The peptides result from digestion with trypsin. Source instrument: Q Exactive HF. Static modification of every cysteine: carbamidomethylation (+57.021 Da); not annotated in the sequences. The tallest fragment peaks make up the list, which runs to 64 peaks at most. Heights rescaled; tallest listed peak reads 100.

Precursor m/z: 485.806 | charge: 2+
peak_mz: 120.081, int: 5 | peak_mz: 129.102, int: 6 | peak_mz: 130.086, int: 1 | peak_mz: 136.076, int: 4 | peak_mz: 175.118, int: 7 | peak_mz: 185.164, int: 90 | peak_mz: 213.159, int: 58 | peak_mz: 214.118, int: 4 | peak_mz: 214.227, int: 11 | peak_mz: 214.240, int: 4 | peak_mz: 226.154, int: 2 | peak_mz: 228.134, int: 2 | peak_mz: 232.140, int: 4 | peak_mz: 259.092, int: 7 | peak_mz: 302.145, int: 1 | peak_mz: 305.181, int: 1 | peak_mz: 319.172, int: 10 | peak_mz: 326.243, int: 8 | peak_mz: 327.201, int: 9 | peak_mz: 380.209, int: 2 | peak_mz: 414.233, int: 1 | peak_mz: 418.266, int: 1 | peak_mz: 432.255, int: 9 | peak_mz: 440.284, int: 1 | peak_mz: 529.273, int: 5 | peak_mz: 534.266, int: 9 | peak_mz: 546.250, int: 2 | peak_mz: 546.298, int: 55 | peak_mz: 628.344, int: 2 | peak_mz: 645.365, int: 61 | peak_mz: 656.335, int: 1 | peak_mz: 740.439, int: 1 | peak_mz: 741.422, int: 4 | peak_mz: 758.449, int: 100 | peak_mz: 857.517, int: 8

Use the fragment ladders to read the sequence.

Charge 2+ and m/z 485.806 put the neutral mass of the precursor at 969.597 Da.

y-ion ladder, read starting at the C-terminus, from H2O plus a proton (19.018):
y1 175.118: +156.100 = R
y2 232.140: +57.022 = G
y3 319.172: +87.032 = S
y4 432.255: +113.083 = L/I
y5 546.298: +114.043 = N
y6 645.365: +99.067 = V
y7 758.449: +113.084 = L/I
y8 857.517: +99.068 = V
From the last y ion to the whole peptide (MH+): 113.09 = L/I

b ladder as read from the N-terminus, with a proton (1.007) as the base:
b2 213.159: +212.152 = a mass that would fit L/I + V
b3 326.243: +113.084 = L/I

The matching sequence is LVIVNLSGR, which has a calculated mass of 969.597 Da. The masses do not tell L from I, so that choice is not read from the ladders.

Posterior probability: 99%
Fragment annotation: y1 = 175.118, a2 = 185.164, b2 = 213.159, int VN = 214.118, int NL = 228.134, y2 = 232.140, y3-NH3 = 302.145, y3 = 319.172, b3 = 326.243, int IVN = 327.201, int VNLS = 414.233, y4 = 432.255, int IVNL = 440.284, y5-NH3 = 529.273, y5 = 546.298, y6-NH3 = 628.344, y6 = 645.365, y7-H2O = 740.439, y7-NH3 = 741.422, y7 = 758.449, y8 = 857.517